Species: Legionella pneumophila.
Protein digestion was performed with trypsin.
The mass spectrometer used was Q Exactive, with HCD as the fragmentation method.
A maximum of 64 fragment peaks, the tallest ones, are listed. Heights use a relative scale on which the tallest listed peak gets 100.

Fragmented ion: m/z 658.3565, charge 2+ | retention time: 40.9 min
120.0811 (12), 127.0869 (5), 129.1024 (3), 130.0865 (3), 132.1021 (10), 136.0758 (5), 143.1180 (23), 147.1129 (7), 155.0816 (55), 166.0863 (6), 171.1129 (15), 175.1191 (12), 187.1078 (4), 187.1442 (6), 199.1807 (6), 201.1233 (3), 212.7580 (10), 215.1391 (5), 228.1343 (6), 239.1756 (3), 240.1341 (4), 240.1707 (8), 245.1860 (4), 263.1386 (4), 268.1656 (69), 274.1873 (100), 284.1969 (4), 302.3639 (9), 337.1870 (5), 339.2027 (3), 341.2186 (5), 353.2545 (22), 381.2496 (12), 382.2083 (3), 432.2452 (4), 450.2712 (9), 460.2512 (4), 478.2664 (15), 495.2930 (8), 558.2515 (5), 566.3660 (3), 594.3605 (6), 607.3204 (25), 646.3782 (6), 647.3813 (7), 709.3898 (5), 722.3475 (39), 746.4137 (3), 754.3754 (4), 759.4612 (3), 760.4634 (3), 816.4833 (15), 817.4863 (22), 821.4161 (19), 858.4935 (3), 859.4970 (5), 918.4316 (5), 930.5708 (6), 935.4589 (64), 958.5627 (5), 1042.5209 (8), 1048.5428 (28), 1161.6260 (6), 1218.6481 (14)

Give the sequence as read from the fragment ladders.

From precursor m/z 658.3565 and charge 2+, the neutral mass comes to 1314.698 Da.

Reading the y ions from the C-terminus, with water plus a proton (19.018) as the start:
y1 175.1191: +156.1013 = R
y2 274.1873: +99.0682 = V
y(n) 460.2512: +186.0639 = a gap, perhaps W, or A + D, or E + G
y(n) 607.3204: +147.0692 = F
y(n) 722.3475: +115.0271 = D
y(n) 821.4161: +99.0686 = V
y(n) 935.4589: +114.0428 = N
y(n) 1048.5428: +113.0839 = L/I
y(n) 1161.6260: +113.0832 = L/I
y(n) 1218.6481: +57.0221 = G
The last y ion falls 97.06 short of MH+, which corresponds to P

b ions read from the N-terminal end; the starting point is a proton (1.007):
b2 155.0816: +154.0743 = a gap, perhaps G + P
b3 268.1656: +113.0840 = L/I
b4 381.2496: +113.0840 = L/I
b5 495.2930: +114.0434 = N
b6 594.3605: +99.0675 = V
b7 709.3898: +115.0293 = D
b(n) 1042.5209: +333.1311 = a gap, perhaps F + W, or M(+15.99) + W
From the last b ion up to MH+ less water: 255.17 = a gap, perhaps R + V

The steps fix PGLLNVDF{186.0639}VR, where a mass stands for residues that they leave open. Mass does not tell L from I, so L stands for either.

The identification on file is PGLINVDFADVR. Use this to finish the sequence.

The gap of 186.0639 is AD, calculated 186.064.
Whole peptide: calculated 1314.693 Da, measured 1314.698.

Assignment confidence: very high
Annotation: 120.0811 imm. F; 127.0869 a2; 143.1180 int(GL-CO); 155.0816 b2; 171.1129 int(GL); 175.1191 y1; 228.1343 int(IN); 240.1707 a3; 268.1656 b3; 274.1873 y2; 284.1969 int(GLI); 341.2186 int(LIN); 353.2545 a4; 381.2496 b4; 460.2512 y4; 478.2664 b5-NH3; 495.2930 b5; 566.3660 a6; 594.3605 b6; 607.3204 y5; 709.3898 b7; 722.3475 y6; 821.4161 y7; 918.4316 y8-NH3; 935.4589 y8; 1042.5209 b10; 1048.5428 y9; 1161.6260 y10; 1218.6481 y11